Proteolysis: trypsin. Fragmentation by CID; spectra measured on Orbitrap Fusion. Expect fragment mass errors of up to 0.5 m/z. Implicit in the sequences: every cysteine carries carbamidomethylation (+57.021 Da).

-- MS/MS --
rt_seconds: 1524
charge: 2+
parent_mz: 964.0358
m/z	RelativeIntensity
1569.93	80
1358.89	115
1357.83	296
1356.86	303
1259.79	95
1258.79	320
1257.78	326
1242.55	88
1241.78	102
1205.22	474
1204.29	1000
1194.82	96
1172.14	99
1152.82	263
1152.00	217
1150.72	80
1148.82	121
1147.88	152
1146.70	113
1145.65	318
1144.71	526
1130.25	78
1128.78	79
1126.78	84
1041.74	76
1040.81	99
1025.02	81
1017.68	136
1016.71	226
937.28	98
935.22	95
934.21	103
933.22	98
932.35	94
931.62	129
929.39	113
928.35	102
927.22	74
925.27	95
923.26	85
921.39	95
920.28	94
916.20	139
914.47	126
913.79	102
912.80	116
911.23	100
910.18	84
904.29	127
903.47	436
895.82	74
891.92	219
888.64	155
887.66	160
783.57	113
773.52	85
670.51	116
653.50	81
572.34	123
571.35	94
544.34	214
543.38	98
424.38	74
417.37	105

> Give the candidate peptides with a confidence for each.
  FPINVVIQENGSLVEIR - 99%

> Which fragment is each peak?
- y3, 417.37
- y7, 773.52
- y8, 887.66
- y9, 1016.71
- y10, 1144.71
- y11, 1257.78
- y12, 1356.86
- y14, 1569.93
- b5, 571.35
- b6, 670.51
- b7, 783.57
- b9, 1040.81
- b6-NH3, 653.50
- a5, 543.38
- y9 M+1, 1017.68
- b9 M+1, 1041.74
- y10 M+1, 1145.65
- y11 M+1, 1258.79
- y12 M+1, 1357.83

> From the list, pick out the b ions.
b5, b6, b7 and b9.

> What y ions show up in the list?
y3, y7, y8, y9, y10, y11, y12 and y14.